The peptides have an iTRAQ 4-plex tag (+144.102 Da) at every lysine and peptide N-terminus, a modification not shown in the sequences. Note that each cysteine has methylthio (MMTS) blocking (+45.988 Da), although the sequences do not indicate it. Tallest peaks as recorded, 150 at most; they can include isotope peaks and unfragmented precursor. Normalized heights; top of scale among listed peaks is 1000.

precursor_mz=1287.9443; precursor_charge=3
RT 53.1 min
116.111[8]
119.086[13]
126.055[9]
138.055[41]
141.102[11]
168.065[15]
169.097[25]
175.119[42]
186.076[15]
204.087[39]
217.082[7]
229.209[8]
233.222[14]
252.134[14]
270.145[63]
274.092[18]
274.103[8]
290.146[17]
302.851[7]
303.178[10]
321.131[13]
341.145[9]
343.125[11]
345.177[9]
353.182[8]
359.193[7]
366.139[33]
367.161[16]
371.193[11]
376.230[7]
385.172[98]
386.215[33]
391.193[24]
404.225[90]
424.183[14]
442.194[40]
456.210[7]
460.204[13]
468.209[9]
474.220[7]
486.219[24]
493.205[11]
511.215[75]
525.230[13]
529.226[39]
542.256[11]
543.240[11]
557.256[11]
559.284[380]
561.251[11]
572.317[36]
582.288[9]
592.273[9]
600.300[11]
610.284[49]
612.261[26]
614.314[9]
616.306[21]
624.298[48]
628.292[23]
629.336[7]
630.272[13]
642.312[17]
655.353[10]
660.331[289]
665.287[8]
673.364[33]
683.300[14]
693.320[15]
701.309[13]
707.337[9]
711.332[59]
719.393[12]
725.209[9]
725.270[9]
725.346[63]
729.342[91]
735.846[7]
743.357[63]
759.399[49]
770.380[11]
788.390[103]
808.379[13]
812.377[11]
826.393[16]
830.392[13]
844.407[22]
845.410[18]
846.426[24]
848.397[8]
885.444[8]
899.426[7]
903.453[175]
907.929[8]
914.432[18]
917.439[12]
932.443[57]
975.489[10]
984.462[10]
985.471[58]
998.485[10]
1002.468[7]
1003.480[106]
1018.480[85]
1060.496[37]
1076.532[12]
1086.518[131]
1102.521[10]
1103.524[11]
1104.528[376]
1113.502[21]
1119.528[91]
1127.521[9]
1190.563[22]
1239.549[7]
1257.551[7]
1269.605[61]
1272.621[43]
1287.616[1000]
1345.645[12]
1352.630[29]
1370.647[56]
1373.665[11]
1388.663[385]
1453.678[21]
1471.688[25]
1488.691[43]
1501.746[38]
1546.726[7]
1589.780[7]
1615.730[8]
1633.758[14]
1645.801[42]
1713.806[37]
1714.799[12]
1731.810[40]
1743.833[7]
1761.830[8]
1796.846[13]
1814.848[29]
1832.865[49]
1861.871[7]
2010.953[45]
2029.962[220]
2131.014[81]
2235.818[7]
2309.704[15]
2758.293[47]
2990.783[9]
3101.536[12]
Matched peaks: [(116.11, "reporter ion"), (141.10, "internal-PA-CO"), (169.10, "internal-PA"), (175.12, "y1"), (217.08, "internal-TD"), (252.13, "internal-ATP-H2O"), (270.15, "internal-ATP"), (274.10, "internal-TDG"), (290.15, "y2"), (303.18, "b2"), (345.18, "internal-GSVT"), (359.19, "internal-GSIT"), (371.19, "internal-TPAT"), (376.23, "a3"), (385.17, "internal-PATD"), (386.22, "b3-H2O"), (391.19, "y3"), (404.23, "b3"), (442.19, "internal-PATDG"), (529.23, "internal-PATDGS"), (542.26, "y5-NH3"), (559.28, "y5"), (572.32, "b5"), (655.35, "b6-H2O"), (660.33, "y6"), (673.36, "b6"), (759.40, "y7"), (770.38, "b7-H2O"), (788.39, "b7"), (846.43, "y8"), (885.44, "y9-H2O"), (903.45, "y9"), (914.43, "b9-H2O"), (932.44, "b9"), (975.49, "a10"), (985.47, "b10-H2O"), (1003.48, "b10"), (1018.48, "y10"), (1076.53, "a11"), (1086.52, "b11-H2O"), (1104.53, "b11"), (1119.53, "y11"), (1190.56, "y12"), (1269.61, "y13-H2O"), (1272.62, "b13"), (1370.65, "y14-H2O"), (1373.67, "b14"), (1388.66, "y14"), (1488.69, "b15"), (1501.75, "y15"), (1645.80, "y17"), (1713.81, "b18-H2O"), (1714.80, "b18-H2O 13C"), (1731.81, "b18"), (1814.85, "b19-H2O"), (1832.87, "b19"), (1861.87, "y19"), (2029.96, "y21"), (2131.01, "y22"), (2758.29, "y29")]
Proposed peptide: SATPATDGSATPATDGSVTPATDGSITPATDGSVTPATDR
Estimated probability: 99%
Bond coverage: 28 of 39 | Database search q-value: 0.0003 | Organism: Mus musculus | Neutral mass: 3860.811 Da

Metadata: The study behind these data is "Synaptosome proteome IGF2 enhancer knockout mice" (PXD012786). Derived from Mus musculus. An enhancer in the IGF2 locus found hypomethylated in neurons of people with major psychosis was deleted in mice to test its role in dopamine function. Striatal synaptosomes from wild-type and Igf2 enhancer knockout mice (two pools of three mice per genotype) were compared by iTRAQ 4-plex quantitative proteomics. Striatal synaptosomes isolated by sucrose gradient, run briefly into SDS-PAGE, in-gel trypsin digestion, iTRAQ 4-plex labelling, high-pH reverse-phase fractionation (8 fractions), nano-LC-MS/MS on Q Exactive HF-X, data-dependent acquisition. The sample: strain: 129S1 background; material: striatal synaptosomes; itraq channels: wild type and Igf2 enhancer knockout striatum pools. The protease used was trypsin.